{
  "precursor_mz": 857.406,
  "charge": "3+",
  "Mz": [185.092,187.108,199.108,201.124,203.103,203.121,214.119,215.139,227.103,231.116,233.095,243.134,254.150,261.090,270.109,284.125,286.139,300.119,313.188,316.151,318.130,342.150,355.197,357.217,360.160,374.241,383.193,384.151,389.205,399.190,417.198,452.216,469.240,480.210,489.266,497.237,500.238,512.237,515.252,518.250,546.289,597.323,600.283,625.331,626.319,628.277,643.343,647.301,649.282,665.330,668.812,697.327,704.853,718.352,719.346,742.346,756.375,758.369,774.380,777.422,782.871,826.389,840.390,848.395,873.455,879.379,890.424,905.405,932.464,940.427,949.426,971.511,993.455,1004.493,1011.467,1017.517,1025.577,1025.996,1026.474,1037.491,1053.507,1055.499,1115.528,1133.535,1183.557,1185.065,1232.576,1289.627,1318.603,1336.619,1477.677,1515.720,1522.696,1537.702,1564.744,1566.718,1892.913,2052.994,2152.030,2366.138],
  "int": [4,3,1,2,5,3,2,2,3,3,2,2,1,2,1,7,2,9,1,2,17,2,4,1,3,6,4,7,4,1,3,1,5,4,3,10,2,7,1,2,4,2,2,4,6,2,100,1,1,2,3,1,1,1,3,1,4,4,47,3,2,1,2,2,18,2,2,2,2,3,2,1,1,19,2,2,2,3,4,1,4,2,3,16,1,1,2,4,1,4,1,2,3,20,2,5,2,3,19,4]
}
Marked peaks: y(6) = 643.343 | y(7) = 774.380 | y(9) = 1004.493 | y(8) = 873.455 | b(3) = 318.130 | y(10) = 1133.535 | int. PGDNI = 497.237 | b(3)-H2O = 300.119 | int. PEG = 284.125 | int. PGDN = 384.151 | int. PEGVE = 512.237 | y(6)-NH3 = 626.319 | y(3) = 374.241 | b(2) = 203.103 | b(15) = 1566.718 | y(14)^2+ = 758.369 | y(7)-H2O = 756.375 | a(4) = 389.205 | y(6)-H2O = 625.331 | b(2)-H2O = 185.092 | int. PEGV = 383.193 | y(5) = 546.289 | y(12) = 1289.627 | b(4) = 417.198 | int. MV-CO = 203.121 | y(10)-H2O = 1115.528 | int. PE = 227.103 | int. VEM = 360.160 | int. MV = 231.116 | y(4) = 489.266 | int. VEM-H2O = 342.150 | int. EM = 261.090 | int. TDV = 316.151 | b(5)-H2O = 500.238 | b(10) = 1055.499 | y(14) = 1515.720 | int. VT = 201.124 | b(5) = 518.250 | int. TI = 215.139 | int. EM-CO = 233.095 | int. EGV = 286.139 | b(4)-H2O = 399.190 | int. PE-CO = 199.108 | int. PGD = 270.109 | y(3)-NH3 = 357.217 | b(10)-H2O = 1037.491
Peptide call: TTDVTGTIELPEGVEMVMPGDNIK, carrying an aluminium ion in place of three protons (+23.958 Da) at an undetermined site
Confidence: 0.90
Runners-up: -
Neutral mass: 2569.196 Da

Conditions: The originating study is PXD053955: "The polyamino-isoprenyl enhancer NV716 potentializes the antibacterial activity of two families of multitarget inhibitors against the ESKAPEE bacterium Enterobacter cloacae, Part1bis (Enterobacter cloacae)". Species sampled: Enterobacter cloacae. The sample: strain: ATCC 23355; material: cell lysate; extract: streptavidin enrichment of click-labelled proteins. The protein sample was treated with trypsin for digestion. The data come from Q Exactive Plus. These are deconvoluted peaks, so an ion of higher charge, the precursor included, can appear at its 1+ m/z.